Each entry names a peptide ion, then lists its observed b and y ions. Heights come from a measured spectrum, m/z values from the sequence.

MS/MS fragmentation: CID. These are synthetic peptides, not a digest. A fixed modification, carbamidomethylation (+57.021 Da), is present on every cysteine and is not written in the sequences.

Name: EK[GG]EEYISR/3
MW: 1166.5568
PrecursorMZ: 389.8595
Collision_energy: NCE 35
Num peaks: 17
175.119 40 y1
188.121 190 y3²⁺
262.151 819 y2
269.653 270 y4²⁺
315.640 30 b4²⁺
334.174 20 y5²⁺
372.188 110 b2
375.235 999 y3
397.172 90 b5²⁺
398.695 10 y6²⁺
453.714 120 b6²⁺
497.230 10 b7²⁺
501.230 20 b3
519.764 10 y7²⁺
538.298 230 y4
630.273 50 b4
793.336 90 b5

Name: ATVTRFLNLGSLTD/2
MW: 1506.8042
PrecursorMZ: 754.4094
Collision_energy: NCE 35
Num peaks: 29
235.092 125 y2
348.177 79 y3
373.208 11 b4
395.235 23 b7²⁺
435.209 45 y4
492.230 250 y5
508.798 34 b9²⁺
529.309 148 b5
537.309 68 b10²⁺
568.309 34 y10²⁺
580.825 79 b11²⁺
605.314 375 y6
618.833 102 y11²⁺
637.367 182 b12²⁺
668.367 68 y12²⁺
676.378 136 b6
687.891 999 b13²⁺
718.891 102 y13²⁺
719.357 704 y7
789.462 670 b7
832.441 68 y8
903.505 431 b8
979.509 91 y9
1016.589 738 b9
1073.610 170 b10
1135.611 45 y10
1160.642 204 b11
1236.658 45 y11
1273.726 284 b12

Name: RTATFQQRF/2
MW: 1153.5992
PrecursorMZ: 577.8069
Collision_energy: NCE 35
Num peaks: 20
166.086 23 y1
258.156 69 b2
289.656 11 y4²⁺
322.187 80 y2
329.193 126 b3
353.188 69 b6²⁺
363.190 23 y5²⁺
413.714 115 y6²⁺
417.217 57 b7²⁺
430.241 379 b4
450.246 115 y3
499.756 11 y8²⁺
577.309 34 b5
578.305 46 y4
705.368 999 b6
725.373 195 y5
826.421 218 y6
833.426 769 b7
897.458 482 y7
998.505 758 y8

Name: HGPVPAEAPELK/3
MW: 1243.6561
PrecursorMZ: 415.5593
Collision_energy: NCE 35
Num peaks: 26
130.602 10 y2²⁺
147.113 20 y1
243.650 150 y4²⁺
244.634 699 b5²⁺
260.197 80 y2
279.168 100 y5²⁺
280.153 360 b6²⁺
343.690 100 y6²⁺
344.674 430 b7²⁺
379.208 20 y7²⁺
380.193 450 b8²⁺
389.239 30 y3
391.209 999 b4
427.735 719 y8²⁺
428.719 60 b9²⁺
486.292 689 y4
488.262 30 b5
493.241 40 b10²⁺
549.783 50 b11²⁺
557.329 430 y5
559.299 270 b6
686.372 480 y6
688.341 290 b7
757.409 150 y7
759.378 60 b8
854.462 10 y8

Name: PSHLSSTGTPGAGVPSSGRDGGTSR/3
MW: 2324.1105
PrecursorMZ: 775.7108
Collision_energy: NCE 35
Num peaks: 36
322.151 40 b3
435.235 80 b4
446.715 70 y9²⁺
477.242 150 y5
522.267 60 b5
538.758 70 y11²⁺
547.267 20 b12²⁺
575.778 10 b13²⁺
588.292 10 y12²⁺
592.269 20 y6
609.299 40 b6
616.803 30 y13²⁺
652.321 20 y14²⁺
680.832 10 y15²⁺
710.347 60 b7
717.355 10 b16²⁺
729.358 410 y16²⁺
748.370 30 y7
760.871 10 b17²⁺
767.368 50 b8
789.381 20 b18²⁺
808.393 340 y18²⁺
858.917 230 y19²⁺
867.432 10 b19²⁺
868.416 90 b9
902.433 360 y20²⁺
924.945 90 b20²⁺
945.949 999 y21²⁺
953.456 20 b21²⁺
981.967 20 b22²⁺
1002.491 470 y22²⁺
1032.491 20 b23²⁺
1071.020 20 y23²⁺
1076.508 10 y11
1093.527 20 b12
1249.617 30 b14

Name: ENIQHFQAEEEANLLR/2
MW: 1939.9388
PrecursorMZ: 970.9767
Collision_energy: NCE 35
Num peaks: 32
288.203 20 y2
357.177 20 b3
401.287 40 y3
484.733 10 b8²⁺
485.235 20 b4
515.330 80 y4
586.367 230 y5
613.775 10 b10²⁺
622.294 140 b5
715.410 220 y6
728.863 450 y12²⁺
769.363 260 b6
770.837 70 b13²⁺
792.892 120 y13²⁺
827.379 20 b14²⁺
844.452 320 y7
849.434 210 y14²⁺
897.421 250 b7
906.455 230 y15²⁺
973.495 50 y8
1044.532 589 y9
1097.501 160 b9
1172.591 679 y10
1226.544 100 b10
1319.659 999 y11
1355.586 110 b11
1426.623 60 b12
1456.718 609 y12
1540.666 40 b13
1584.776 70 y13
1653.750 40 b14
1766.834 90 b15

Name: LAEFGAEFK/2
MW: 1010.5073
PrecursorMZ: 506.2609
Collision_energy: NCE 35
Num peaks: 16
185.128 270 b2
294.181 100 y2
314.171 150 b3
414.200 70 y7²⁺
423.224 80 y3
449.719 10 y8²⁺
461.239 130 b4
494.261 60 y4
518.261 20 b5
551.282 320 y5
589.298 40 b6
698.351 470 y6
718.341 70 b7
827.393 999 y7
865.409 30 b8
898.430 150 y8

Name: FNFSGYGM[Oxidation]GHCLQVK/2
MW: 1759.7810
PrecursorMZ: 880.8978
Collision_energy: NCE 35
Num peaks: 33
262.119 95 b2
374.240 143 y3
409.187 95 b3
487.324 143 y4
496.219 48 b4
523.250 95 y9²⁺
553.241 48 b5
633.292 143 y11²⁺
637.740 95 b11²⁺
647.354 428 y5
676.808 428 y12²⁺
694.282 143 b12²⁺
716.304 190 b6
750.342 714 y13²⁺
758.311 238 b13²⁺
773.325 190 b7
784.413 285 y6
807.364 476 y14²⁺
841.435 999 y7
920.361 95 b8
977.382 95 b9
988.470 190 y8
1045.492 761 y9
1114.441 285 b10
1208.555 190 y10
1265.577 333 y11
1274.472 143 b11
1352.609 238 y12
1387.556 333 b12
1499.677 95 y13
1515.614 285 b13
1613.720 48 y14
1614.683 190 b14

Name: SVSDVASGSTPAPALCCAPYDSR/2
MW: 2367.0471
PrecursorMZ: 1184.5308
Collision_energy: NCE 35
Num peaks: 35
559.272 30 b6
637.294 230 y5
646.304 10 b7
703.326 30 b8
708.331 70 y6
739.332 20 y13²⁺
790.358 50 b9
868.362 90 y7
891.405 60 b10
905.398 30 y17²⁺
940.917 60 y18²⁺
988.458 10 b11
990.451 30 y19²⁺
1028.392 240 y8
1047.965 30 y20²⁺
1059.495 160 b12
1091.481 80 y21²⁺
1141.015 40 y22²⁺
1141.476 150 y9
1156.548 10 b13
1212.514 20 y10
1227.585 50 b14
1309.566 649 y11
1340.669 80 b15
1380.604 30 y12
1477.656 999 y13
1500.700 30 b16
1578.704 180 y14
1660.731 40 b17
1665.736 70 y15
1722.757 100 y16
1731.768 140 b18
1809.789 80 y17
1880.827 40 y18
1991.884 10 b20

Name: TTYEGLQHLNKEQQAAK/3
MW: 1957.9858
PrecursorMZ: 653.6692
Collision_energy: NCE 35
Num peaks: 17
203.103 30 b2
458.746 20 y8²⁺
495.209 20 b4
515.288 20 y9²⁺
545.304 10 y5
583.817 30 y10²⁺
674.347 20 y6
704.389 30 y12²⁺
732.900 350 y13²⁺
797.421 290 y14²⁺
802.442 10 y7
871.429 30 b15²⁺
878.952 999 y15²⁺
906.947 20 b16²⁺
916.485 20 y8
929.476 50 y16²⁺
930.432 20 b8